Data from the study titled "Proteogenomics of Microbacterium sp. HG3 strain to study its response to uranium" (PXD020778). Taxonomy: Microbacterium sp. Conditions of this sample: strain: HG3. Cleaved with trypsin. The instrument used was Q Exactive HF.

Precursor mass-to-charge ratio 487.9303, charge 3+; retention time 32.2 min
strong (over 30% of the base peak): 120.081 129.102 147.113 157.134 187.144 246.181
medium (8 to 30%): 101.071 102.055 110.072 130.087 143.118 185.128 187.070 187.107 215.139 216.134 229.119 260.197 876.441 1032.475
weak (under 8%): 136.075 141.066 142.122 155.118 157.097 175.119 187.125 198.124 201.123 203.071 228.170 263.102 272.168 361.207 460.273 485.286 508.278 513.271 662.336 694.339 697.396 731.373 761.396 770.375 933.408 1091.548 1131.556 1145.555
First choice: TLGVSKDVSDAELK
Probability: 98%
Calculated monoisotopic mass: 1460.7722 Da; Cleavages seen: 8 of 13; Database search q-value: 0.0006; Residues whose order the peaks leave open: T1-L2, G3-V4, S5-K6, S9-D10, A11-E12
Fragment assignments: 147.113 -> y1+; 260.197 -> y2+; 460.273 -> y4+; 662.336 -> y6+; 761.396 -> y7+; 876.441 -> y8+; 1091.548 -> y10+; 215.139 -> b2+; 129.102 -> y1-H2O+; 130.087 -> y1-NH3+; 187.144 -> a2+; 102.055 -> E immonium
Probable second peptide in the scan: ALVREQAGEFDVK (3+, m/z 487.93): 185.128 -> b2+; 246.181 -> y2+; 361.207 -> y3+; 508.278 -> y4+; 694.339 -> y6+; 697.396 -> b6+